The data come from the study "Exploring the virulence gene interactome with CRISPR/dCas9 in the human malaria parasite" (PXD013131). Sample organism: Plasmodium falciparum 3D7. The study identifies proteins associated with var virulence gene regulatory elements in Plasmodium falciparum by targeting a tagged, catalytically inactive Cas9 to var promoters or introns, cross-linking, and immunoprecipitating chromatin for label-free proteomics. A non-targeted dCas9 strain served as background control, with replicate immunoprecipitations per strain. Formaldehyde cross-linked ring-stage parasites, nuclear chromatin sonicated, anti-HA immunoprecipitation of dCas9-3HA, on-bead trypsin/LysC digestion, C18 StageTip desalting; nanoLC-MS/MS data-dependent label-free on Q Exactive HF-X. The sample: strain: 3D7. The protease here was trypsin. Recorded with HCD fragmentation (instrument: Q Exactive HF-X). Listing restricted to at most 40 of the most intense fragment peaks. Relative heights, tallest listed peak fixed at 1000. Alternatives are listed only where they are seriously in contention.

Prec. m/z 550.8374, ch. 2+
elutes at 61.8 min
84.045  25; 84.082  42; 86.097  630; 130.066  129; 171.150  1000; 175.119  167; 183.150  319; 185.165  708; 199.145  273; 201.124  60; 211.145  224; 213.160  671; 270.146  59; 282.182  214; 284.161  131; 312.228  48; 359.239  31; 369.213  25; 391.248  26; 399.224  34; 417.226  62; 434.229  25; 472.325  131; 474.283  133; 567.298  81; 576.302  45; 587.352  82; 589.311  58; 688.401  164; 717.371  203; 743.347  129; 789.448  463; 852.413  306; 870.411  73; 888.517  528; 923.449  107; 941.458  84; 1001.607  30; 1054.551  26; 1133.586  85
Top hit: VLVTTDLLAR
Chance of being right: 99%
PTMs: none
Formula: C49H89N13O15
Calculated monoisotopic mass: 1099.6601 Da
Precursor mass error: +0.1 ppm
Bond coverage: 8 of 9
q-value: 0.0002
Protein: RNA helicase (PF3D7_1468700, Q8IKF0)
Protein's organism: Plasmodium falciparum
Peak labels: 175.119 -> y1, 359.239 -> y3, 472.325 -> y4, 587.352 -> y5, 688.401 -> y6, 789.448 -> y7, 888.517 -> y8, 1001.607 -> y9, 213.160 -> b2, 312.228 -> b3, 185.165 -> a2, 201.124 -> VT internal, 86.097 -> imm(L/I)